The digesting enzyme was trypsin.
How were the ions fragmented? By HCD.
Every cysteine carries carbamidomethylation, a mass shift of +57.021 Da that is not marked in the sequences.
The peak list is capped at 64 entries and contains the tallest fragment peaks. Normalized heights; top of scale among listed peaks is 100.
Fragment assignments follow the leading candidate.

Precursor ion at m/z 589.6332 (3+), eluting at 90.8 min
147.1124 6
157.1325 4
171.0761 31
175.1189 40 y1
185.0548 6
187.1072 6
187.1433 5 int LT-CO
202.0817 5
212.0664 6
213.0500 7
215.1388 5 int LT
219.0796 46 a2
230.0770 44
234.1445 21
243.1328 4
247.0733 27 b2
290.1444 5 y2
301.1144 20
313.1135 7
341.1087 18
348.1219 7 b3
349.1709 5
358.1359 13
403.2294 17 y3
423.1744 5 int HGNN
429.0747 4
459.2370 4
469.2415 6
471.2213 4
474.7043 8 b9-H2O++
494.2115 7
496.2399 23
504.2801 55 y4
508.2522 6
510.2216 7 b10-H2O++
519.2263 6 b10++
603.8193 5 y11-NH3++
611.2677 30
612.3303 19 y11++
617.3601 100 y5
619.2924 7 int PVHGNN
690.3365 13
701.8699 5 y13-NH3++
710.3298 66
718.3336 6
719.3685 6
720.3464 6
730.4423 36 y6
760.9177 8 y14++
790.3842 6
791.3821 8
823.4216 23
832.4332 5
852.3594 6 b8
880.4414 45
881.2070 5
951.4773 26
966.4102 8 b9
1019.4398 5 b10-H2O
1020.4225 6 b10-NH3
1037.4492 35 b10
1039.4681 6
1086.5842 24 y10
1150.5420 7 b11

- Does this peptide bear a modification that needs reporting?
  No, nothing to report.

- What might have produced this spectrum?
  * DMTPVHGNNAILTIDR [high, 99%]

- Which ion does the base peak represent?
  Peak at m/z 617.3601, assigned y5: the last 5 residues (LTIDR), charge 1+.

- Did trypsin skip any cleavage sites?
  None.